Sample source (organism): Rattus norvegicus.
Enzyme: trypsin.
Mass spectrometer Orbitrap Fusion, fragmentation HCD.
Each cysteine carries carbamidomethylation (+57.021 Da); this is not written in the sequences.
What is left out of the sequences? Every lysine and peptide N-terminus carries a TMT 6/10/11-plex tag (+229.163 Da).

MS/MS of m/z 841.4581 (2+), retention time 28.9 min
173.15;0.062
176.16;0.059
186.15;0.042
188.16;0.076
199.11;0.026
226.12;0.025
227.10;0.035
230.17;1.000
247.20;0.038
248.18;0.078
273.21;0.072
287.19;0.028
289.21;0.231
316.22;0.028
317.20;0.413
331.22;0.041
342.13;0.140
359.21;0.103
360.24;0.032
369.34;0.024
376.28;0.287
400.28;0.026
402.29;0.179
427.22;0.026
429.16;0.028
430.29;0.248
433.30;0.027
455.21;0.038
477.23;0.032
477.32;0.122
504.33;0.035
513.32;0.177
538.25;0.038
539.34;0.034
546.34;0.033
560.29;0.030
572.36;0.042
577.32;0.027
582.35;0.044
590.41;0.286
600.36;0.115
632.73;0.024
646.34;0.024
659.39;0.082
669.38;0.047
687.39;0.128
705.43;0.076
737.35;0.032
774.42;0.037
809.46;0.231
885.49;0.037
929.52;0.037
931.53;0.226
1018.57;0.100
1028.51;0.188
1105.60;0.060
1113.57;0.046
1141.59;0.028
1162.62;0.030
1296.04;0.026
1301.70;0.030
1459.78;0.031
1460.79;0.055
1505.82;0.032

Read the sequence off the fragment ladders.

The precursor at m/z 841.4581, charge 2+, has a neutral mass of 1680.902 Da.

y ladder from the C-terminus, baseline water + proton = 19.018:
y1 376.28: +357.26 = K(+229.16)
y2 477.32: +101.04 = T
y3 590.41: +113.09 = L/I
y4 705.43: +115.02 = D
y6 931.53: +226.10 = maybe E + P; order not shown
y7 1018.57: +87.04 = S
y8 1105.60: +87.03 = S
Between the last y ion and the whole peptide (MH+): 576.31 = a gap, not read here

b series, N-terminal end first, starting from the mass of a proton (1.007):
b1 317.20: +316.19 = S with the terminal +229.16
b2 430.29: +113.09 = L/I
b3 577.32: +147.03 = M(+15.99)

Sequence with mass gaps: SLM(ox)SS(226.10 Da)DLTK. Any L could be I.

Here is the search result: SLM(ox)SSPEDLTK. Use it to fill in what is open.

Gap 226.10 -> PE (226.095)
Its calculated mass is 1680.901 Da, and the precursor gives 1680.902.

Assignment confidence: very strong
Ion assignments:
- 230.17: whole tag
- 317.20: b_1
- 376.28: y_1
- 590.41: y_3
- 430.29: b_2
- 289.21: a_1
- 809.46: p-CH4SO(2+)
- 931.53: y_6
- 1028.51: b_8-CH4SO
- 402.29: a_2
- 513.32: b_3-CH4SO
- 342.13: int PED
- 687.39: b_5-CH4SO
- 477.32: y_2
- 600.36: b_4-CH4SO
- 1018.57: y_7
- 705.43: y_4
- 1105.60: y_8
- 455.21: int PEDL
- 1141.59: b_9-CH4SO
- 429.16: int SPED
- 577.32: b_3